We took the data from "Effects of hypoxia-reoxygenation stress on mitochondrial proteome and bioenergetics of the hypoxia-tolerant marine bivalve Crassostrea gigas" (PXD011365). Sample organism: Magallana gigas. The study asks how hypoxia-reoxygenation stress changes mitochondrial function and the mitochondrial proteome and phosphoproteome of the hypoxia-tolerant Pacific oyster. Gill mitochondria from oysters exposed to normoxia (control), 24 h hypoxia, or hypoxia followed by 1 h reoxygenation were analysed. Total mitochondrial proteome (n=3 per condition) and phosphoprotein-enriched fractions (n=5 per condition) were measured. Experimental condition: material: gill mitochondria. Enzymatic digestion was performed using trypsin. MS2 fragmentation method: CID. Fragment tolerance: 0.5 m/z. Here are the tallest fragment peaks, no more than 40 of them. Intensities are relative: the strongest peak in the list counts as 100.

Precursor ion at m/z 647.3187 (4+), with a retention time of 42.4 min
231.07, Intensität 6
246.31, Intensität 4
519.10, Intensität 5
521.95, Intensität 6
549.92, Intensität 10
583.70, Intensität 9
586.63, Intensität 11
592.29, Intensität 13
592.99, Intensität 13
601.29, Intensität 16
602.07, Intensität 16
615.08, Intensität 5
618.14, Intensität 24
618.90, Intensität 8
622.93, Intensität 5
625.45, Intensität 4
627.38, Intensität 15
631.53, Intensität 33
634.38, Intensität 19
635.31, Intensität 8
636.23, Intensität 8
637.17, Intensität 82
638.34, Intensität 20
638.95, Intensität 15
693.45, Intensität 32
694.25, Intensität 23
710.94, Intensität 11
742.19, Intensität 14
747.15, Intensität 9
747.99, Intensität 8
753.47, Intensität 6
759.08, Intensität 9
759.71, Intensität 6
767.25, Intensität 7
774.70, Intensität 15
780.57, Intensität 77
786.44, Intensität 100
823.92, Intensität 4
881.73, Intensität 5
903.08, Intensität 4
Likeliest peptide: TEVQHETDNM(+15.99)ITEINALQEAKR - 90%
Modified residues: oxidation on M10 | Elemental formula: C106H176N32O41S | Calculated mass: 2585.2391 Da | Explained intensity: 46% | Bonds covered: 9 of 21 | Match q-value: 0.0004 | Observed mass: 2585.246 Da | Residues whose order the peaks leave open: T1-E2, V3-T7, I14-L17, Q18-R22
Marked peaks:
231.07, Intensität 6 (b2)
246.31, Intensität 4 (?)
519.10, Intensität 5 (?)
521.95, Intensität 6 (y9 2+)
549.92, Intensität 10 (y14 3+)
583.70, Intensität 9 (?)
586.63, Intensität 11 (y10 2+)
592.29, Intensität 13 (?)
592.99, Intensität 13 (?)
601.29, Intensität 16 (b10 2+)
602.07, Intensität 16 (?)
615.08, Intensität 5 (?)
618.14, Intensität 24 (?)
618.90, Intensität 8 (?)
622.93, Intensität 5 (?)
625.45, Intensität 4 (?)
627.38, Intensität 15 (?)
631.53, Intensität 33 (y5)
634.38, Intensität 19 (?)
635.31, Intensität 8 (?)
636.23, Intensität 8 (?)
637.17, Intensität 82 (y11 2+)
638.34, Intensität 20 (?)
638.95, Intensität 15 (?)
693.45, Intensität 32 (y12 2+)
694.25, Intensität 23 (?)
710.94, Intensität 11 (?)
742.19, Intensität 14 (?)
747.15, Intensität 9 (?)
747.99, Intensität 8 (?)
753.47, Intensität 6 (?)
759.08, Intensität 9 (?)
759.71, Intensität 6 (?)
767.25, Intensität 7 (y13 2+)
774.70, Intensität 15 (?)
780.57, Intensität 77 (?)
786.44, Intensität 100 (y20 3+)
823.92, Intensität 4 (y14 2+)
881.73, Intensität 5 (y15 2+)
903.08, Intensität 4 (?)